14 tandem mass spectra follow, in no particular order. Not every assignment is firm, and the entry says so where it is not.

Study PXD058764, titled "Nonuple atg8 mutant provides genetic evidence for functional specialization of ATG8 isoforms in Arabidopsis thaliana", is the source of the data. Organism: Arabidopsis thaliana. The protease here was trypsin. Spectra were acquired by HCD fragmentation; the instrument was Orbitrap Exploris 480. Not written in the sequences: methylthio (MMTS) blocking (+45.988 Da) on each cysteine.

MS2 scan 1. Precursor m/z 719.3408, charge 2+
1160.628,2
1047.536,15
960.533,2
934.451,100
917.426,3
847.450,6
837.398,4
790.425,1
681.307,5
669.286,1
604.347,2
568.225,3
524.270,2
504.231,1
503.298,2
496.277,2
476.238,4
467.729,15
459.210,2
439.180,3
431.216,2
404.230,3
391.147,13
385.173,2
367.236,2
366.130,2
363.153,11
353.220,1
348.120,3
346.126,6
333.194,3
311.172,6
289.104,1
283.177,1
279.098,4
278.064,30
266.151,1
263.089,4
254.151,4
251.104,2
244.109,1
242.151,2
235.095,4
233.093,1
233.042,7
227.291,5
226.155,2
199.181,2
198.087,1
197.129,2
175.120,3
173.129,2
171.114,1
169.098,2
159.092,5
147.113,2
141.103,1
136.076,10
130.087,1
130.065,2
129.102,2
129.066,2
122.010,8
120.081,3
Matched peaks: -
Call: none found

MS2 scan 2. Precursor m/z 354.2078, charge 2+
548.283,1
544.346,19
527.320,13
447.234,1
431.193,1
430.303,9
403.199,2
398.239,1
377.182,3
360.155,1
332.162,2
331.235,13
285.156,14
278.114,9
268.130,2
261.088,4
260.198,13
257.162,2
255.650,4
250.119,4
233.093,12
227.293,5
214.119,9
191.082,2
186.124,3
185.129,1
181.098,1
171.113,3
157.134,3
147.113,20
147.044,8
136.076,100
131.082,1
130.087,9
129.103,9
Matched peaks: -
Call: none found

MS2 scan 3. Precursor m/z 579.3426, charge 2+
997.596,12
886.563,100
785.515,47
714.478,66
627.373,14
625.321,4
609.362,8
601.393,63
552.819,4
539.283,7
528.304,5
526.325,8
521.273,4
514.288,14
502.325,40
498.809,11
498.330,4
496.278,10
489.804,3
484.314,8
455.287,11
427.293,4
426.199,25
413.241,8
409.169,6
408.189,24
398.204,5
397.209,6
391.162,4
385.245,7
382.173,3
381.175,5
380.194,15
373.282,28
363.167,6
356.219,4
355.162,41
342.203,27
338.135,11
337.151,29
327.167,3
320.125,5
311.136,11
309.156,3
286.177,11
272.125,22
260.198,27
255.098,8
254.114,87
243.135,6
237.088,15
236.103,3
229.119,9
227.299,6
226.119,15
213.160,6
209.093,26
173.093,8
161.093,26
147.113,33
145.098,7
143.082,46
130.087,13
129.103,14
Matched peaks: -
Call: no reliable match

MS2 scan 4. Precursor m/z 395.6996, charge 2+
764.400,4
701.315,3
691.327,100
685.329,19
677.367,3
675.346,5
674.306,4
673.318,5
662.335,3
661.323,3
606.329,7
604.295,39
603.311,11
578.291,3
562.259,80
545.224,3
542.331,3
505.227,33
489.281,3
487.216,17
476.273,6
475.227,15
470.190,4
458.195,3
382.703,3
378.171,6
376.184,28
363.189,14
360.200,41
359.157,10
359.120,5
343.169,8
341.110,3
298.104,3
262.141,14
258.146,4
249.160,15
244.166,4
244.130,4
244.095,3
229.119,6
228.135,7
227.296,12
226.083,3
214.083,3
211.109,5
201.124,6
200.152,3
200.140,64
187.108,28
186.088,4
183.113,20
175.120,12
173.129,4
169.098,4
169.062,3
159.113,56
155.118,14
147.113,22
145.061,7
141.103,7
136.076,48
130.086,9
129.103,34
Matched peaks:
* 147.113 = y1 +K
* 262.141 = y2 +D
* 376.184 = y3 +N
* 505.227 = y4 +E
* 604.295 = y5 +V
* 691.327 = y6 +S
* 187.108 = b2 +VS
* 129.103 = y1-H2O
* 130.086 = y1-NH3
* 244.130 = y2-H2O
* 359.157 = y3-NH3
* 487.216 = y4-H2O
* 673.318 = y6-H2O
* 674.306 = y6-NH3
* 169.098 = b2-H2O
* 159.113 = a2
* 201.124 = int VE-CO
* 211.109 = int VE-H2O
* 226.083 = int EN-H2O
* 229.119 = int VE
* 244.095 = int EN
* 341.110 = int END-H2O
* 359.120 = int END
Call: VSVENDK
Chance of being right: 98%
Mods: none | Elemental formula: C32H55N9O14 | Backbone bonds with an ion: 6 of 6

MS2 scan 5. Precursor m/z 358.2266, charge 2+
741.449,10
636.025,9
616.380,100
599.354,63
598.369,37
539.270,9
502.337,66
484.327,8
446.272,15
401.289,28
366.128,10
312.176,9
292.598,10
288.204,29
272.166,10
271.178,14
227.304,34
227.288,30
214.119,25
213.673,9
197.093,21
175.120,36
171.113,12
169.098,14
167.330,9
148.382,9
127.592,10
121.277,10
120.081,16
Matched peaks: -
Call: no peptide assigned

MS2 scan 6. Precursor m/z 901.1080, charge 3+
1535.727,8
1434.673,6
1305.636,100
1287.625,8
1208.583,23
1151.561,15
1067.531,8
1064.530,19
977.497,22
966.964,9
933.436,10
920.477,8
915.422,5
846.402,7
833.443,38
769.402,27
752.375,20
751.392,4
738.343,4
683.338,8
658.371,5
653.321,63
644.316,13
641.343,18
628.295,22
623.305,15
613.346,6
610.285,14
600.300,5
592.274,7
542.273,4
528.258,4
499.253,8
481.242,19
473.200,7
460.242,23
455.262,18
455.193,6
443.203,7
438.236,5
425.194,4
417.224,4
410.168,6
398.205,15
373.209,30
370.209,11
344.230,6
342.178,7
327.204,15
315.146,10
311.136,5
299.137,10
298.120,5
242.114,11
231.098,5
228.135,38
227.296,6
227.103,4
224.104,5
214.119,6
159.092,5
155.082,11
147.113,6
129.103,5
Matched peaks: -
Call: not identified

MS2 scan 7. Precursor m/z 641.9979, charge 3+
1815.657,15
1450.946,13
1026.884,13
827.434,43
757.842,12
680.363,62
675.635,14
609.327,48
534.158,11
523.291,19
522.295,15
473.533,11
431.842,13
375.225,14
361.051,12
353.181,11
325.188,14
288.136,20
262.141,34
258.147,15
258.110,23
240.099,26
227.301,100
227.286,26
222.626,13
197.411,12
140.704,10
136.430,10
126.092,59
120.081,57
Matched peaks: -
Call: none found

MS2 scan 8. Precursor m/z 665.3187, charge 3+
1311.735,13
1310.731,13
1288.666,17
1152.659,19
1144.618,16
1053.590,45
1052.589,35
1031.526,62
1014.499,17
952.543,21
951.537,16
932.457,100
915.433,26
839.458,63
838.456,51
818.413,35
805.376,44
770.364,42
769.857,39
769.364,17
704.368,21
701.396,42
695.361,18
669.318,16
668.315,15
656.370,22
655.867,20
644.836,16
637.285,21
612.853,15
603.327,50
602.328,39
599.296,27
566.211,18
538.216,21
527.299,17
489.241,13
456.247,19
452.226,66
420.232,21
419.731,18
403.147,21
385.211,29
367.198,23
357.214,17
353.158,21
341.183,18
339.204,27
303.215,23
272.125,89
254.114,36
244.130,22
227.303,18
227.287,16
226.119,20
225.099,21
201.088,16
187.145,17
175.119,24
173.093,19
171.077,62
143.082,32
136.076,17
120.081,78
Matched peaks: -
Call: no peptide assigned

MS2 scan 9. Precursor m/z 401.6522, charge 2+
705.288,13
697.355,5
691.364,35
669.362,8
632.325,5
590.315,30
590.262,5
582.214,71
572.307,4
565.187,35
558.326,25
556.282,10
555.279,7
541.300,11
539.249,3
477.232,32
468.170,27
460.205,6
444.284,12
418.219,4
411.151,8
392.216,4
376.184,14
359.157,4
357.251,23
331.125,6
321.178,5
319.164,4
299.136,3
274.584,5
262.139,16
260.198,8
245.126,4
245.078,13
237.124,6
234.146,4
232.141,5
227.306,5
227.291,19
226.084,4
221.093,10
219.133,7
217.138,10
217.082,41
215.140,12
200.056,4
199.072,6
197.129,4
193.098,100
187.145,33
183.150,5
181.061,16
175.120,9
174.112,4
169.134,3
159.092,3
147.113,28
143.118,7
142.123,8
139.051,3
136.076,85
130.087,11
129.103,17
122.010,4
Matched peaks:
* 175.120 = y1 +R
* 411.151 = y3 +CS
* 468.170 = y4 +G
* 582.214 = y5 +N
* 221.093 = b2 +GY
* 245.126 = y2-NH3
* 565.187 = y5-NH3
* 193.098 = a2
* 136.076 = imm. Y
Call: GYNGCSR
Chance of being right: 45%

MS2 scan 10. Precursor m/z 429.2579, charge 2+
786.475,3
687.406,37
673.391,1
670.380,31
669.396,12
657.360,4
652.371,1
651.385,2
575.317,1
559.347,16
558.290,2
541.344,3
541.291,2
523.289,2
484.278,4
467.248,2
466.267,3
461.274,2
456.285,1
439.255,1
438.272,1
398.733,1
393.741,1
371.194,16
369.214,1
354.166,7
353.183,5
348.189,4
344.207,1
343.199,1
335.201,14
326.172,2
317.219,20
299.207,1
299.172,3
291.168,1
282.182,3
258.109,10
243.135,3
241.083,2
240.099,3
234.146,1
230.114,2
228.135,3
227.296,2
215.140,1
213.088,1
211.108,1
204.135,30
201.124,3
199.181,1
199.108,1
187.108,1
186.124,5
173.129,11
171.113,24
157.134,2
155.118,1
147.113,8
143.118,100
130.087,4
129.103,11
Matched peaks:
* 147.113 = y1 +K
* 204.135 = y2 +G
* 317.219 = y3 +L
* 559.347 = y5 +EL
* 687.406 = y6 +Q
* 344.207 = y6 2+
* 786.475 = y7 +V
* 393.741 = y7 2+
* 171.113 = b2 +AV
* 299.172 = b3 +Q
* 129.103 = y1-H2O
* 130.087 = y1-NH3
* 186.124 = y2-H2O
* 187.108 = y2-NH3
* 299.207 = y3-H2O
* 669.396 = y6-H2O
* 670.380 = y6-NH3
* 335.201 = y6-H2O 2+
* 523.289 = b5-H2O
* 143.118 = a2
* 215.140 = int EL-CO
* 228.135 = int VQ
* 230.114 = int QE-CO
* 240.099 = int QE-H2O
* 243.135 = int EL
* 258.109 = int QE
* 353.183 = int QEL-H2O
* 371.194 = int QEL
* 484.278 = int QELL
Call: AVQELLGK
Chance of being right: 85%
Mods: none | Elemental formula: C38H68N10O12 | Backbone bonds with an ion: 6 of 7

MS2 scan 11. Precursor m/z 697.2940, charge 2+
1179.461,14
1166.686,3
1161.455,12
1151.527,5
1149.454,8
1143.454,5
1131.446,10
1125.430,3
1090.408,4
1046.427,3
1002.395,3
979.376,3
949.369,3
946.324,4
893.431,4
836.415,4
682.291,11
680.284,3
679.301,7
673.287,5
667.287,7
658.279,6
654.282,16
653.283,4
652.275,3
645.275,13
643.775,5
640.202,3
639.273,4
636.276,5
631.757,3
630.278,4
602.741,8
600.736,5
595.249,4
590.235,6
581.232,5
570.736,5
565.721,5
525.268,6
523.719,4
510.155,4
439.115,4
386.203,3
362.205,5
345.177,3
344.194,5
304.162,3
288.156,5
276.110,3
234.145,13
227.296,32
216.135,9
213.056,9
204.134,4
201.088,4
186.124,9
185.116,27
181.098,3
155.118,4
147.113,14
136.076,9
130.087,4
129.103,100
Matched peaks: -
Call: none found

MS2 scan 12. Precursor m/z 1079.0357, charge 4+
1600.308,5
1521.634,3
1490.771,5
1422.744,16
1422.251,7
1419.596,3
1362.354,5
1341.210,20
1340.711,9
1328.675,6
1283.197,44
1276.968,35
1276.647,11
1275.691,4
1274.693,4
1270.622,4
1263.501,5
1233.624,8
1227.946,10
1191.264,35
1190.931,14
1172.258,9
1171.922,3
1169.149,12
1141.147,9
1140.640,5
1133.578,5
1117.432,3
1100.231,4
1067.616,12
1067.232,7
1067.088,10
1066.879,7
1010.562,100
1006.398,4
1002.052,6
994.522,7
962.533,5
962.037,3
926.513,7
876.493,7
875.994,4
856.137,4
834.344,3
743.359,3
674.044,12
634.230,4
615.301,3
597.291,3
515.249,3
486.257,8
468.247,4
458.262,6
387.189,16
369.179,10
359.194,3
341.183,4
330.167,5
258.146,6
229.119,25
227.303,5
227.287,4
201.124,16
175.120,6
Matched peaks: -
Call: no peptide assigned

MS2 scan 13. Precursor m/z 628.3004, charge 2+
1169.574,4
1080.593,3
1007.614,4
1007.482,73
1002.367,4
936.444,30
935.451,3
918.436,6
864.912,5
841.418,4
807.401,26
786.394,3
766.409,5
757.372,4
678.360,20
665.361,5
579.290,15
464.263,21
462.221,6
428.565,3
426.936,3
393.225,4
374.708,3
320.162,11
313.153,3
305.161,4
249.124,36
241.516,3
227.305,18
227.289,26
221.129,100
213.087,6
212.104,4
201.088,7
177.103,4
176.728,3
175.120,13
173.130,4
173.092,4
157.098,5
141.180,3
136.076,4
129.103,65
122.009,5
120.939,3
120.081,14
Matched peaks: -
Call: not identified

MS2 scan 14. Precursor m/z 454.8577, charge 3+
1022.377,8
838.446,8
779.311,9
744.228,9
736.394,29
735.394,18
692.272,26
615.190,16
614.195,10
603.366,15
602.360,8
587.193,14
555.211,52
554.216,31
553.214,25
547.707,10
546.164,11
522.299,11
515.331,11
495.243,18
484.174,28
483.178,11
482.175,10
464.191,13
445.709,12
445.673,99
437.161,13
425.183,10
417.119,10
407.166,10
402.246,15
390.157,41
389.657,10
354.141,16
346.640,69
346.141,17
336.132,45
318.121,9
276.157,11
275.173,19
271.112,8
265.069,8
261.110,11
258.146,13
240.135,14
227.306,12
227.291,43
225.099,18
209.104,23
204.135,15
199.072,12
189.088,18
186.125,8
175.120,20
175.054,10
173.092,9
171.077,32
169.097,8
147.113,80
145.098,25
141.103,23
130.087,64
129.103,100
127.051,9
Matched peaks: -
Call: no peptide assigned